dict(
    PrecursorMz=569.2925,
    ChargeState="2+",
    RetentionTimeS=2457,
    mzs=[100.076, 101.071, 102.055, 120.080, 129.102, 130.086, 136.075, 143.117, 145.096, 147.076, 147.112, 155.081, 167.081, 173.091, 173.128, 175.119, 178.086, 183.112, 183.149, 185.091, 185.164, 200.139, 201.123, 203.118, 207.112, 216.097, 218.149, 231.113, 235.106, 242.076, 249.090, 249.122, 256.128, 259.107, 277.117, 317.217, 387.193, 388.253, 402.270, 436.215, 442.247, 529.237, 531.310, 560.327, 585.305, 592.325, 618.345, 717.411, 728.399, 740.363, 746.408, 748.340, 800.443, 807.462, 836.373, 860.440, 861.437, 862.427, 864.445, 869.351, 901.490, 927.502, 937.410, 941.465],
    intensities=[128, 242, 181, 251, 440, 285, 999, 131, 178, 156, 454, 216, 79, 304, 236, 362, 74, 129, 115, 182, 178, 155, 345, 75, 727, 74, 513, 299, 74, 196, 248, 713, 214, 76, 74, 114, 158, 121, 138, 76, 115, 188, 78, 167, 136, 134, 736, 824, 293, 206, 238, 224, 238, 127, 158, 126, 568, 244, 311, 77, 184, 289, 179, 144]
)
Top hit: ATTM(+15.99)VSEAIAK (confidence 0.99)
Molecular formula: C47H84N12O18S
Monoisotopic mass: 1136.5747 Da
Precursor error: -3.8 ppm
Matched intensity: 37%
Backbone bonds with an ion: 8 of 10
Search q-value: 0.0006
Protein: Protein QmcA (VC_0976, Q9KTC6)
Protein positions: 239-249
Observed mass: 1136.570 Da
Order not shown by the fragments: A1-T2, A8-I9
Identified fragments: 147.112 (y1), 218.149 (y2), 402.270 (y4), 531.310 (y5), 618.345 (y6), 717.411 (y7), 864.445 (y8), 173.091 (b2), 129.102 (y1-H2O), 130.086 (y1-NH3), 200.139 (y2-H2O), 201.123 (y2-NH3), 800.443 (y8-CH4SO), 901.490 (y9-CH4SO), 155.081 (b2-H2O), 256.128 (b3-H2O), 145.096 (a2), 102.055 (E immonium)

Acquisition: Sample organism: Vibrio cholerae O1 biovar El Tor str. N16961. Experimental condition: material: cell lysate immunoprecipitate; genotype: wild type with empty vector control; treatment: anti-FLAG pull-down; medium: LB; time: mid-log phase. Cleaved with trypsin. The instrument was Q Exactive Plus, and the fragmentation method was HCD.